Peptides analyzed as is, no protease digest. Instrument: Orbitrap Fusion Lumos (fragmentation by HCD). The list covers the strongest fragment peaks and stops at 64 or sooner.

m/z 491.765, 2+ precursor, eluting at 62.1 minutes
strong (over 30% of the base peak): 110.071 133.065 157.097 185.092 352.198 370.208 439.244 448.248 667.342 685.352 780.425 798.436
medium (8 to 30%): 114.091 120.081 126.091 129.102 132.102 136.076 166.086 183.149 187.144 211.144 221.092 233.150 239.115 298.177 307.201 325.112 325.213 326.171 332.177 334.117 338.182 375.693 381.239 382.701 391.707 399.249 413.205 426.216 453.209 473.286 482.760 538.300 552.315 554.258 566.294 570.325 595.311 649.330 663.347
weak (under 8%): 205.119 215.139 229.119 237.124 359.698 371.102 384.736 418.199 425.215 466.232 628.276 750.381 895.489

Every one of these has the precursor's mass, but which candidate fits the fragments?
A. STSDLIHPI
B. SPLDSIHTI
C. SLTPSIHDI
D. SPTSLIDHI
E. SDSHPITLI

B, sequence SPLDSIHTI. b and y ions with a match: 4 for A, 14 for B, 5 for C, 6 for D and 4 for E.

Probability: 0.99
Assignments:
110.071 imm(H)
114.091 y1-H2O+
132.102 y1+
157.097 a2+
183.149 PL-CO internal
185.092 b2+
211.144 PL internal
215.139 y2-H2O+
229.119 LD internal
233.150 y2+
239.115 HT internal
298.177 b3+
326.171 PLD internal
338.182 SIH internal
352.198 y3-H2O+
370.208 y3+
375.693 b7++
413.205 b4+
426.216 b8++
439.244 y8-H2O++
448.248 y8++
453.209 DSIH internal
482.760 parent-H2O++
552.315 y5-H2O+
570.325 y5+
595.311 b6-H2O+
663.347 PLDSIH internal
667.342 y6-H2O+
685.352 y6+
750.381 b7+
780.425 y7-H2O+
798.436 y7+
895.489 y8+